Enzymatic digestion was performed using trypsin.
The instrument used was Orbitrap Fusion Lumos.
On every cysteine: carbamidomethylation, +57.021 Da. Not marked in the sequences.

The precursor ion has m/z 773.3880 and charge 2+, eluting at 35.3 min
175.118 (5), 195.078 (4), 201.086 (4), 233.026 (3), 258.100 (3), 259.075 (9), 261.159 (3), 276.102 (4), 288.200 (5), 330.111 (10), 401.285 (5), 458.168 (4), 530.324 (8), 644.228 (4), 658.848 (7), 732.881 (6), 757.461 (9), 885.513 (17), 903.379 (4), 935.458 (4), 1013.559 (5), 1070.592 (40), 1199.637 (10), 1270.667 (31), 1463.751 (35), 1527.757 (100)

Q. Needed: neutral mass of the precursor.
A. Neutral mass: 1544.761 Da; formula: (m/z − 1.00728) × 2.

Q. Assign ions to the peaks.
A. 175.118 y1, 288.200 y2, 401.285 y3, 530.324 y4, 757.461 y6, 885.513 y7, 1013.559 y8, 1070.592 y9, 1199.637 y10, 1270.667 y11, 276.102 b2, 903.379 b8, 259.075 b2-NH3, 330.111 b3-NH3, 458.168 b4-H2O, 644.228 b6-NH3, 201.086 int. AE

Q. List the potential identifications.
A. QM(+15.99)AEGQQNLELIR
Confidence: 99%
Next best: none

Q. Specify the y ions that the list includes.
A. y1, y2, y3, y4, y6, y7, y8, y9, y10 and y11.

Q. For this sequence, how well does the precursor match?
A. Error -0.2 ppm vs. calculated m/z 773.3881.

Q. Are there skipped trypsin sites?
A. No, none.

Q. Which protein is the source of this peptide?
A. LYR motif-containing protein 4 homolog (bcn92, O46098), residues 53 to 65.